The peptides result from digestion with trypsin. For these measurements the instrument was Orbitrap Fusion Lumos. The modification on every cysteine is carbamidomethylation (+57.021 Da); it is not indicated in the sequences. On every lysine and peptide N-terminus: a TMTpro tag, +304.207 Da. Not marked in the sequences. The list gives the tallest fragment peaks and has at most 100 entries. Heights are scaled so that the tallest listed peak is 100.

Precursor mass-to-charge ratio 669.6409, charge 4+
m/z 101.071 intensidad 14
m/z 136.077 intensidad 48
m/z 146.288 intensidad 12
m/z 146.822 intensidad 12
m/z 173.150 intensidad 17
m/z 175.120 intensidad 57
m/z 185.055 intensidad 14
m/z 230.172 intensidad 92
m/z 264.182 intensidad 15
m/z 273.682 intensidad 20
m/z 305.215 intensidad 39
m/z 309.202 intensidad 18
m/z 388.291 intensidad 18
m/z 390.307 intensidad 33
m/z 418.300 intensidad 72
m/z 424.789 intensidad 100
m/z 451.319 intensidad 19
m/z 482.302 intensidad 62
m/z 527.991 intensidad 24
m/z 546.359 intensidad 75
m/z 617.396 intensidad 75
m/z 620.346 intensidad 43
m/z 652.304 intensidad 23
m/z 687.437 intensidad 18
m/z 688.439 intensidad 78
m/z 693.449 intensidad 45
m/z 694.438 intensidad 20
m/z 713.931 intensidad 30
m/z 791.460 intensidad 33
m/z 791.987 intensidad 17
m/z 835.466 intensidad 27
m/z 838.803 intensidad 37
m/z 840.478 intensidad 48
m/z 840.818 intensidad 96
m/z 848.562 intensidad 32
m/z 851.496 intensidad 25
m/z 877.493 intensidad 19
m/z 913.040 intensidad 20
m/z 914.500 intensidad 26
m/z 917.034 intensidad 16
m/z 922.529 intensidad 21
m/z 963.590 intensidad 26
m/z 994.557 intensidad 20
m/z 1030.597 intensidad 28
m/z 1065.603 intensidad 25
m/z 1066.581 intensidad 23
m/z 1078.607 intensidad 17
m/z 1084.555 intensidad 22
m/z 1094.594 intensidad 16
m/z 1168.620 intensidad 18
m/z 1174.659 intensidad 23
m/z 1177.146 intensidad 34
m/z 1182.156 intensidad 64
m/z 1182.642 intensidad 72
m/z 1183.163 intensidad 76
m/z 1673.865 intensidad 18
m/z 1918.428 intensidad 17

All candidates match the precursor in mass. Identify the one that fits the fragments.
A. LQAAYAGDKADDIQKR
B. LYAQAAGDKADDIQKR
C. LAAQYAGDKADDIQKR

The peptide is LQAAYAGDKADDIQKR (A). Matched fragment ions of the b and y series: 19 for A, 14 for B and 16 for C.

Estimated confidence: 99%
Matched peaks:
immonium Q 101.071
immonium Y 136.077
y1 175.120
tag ion 305.215
a1 390.307
b1 418.300
y4^2 424.789
y5^2 482.302
y8^3 527.991
b2 546.359
b3 617.396
b4 688.439
y9-NH3^2 840.478
y4 848.562
b5 851.496
y10^2 877.493
y11^2 913.040
b12^2 914.500
b6 922.529
y5 963.590
y12^2 994.557
y14^2 1065.603
y6 1078.607
b8 1094.594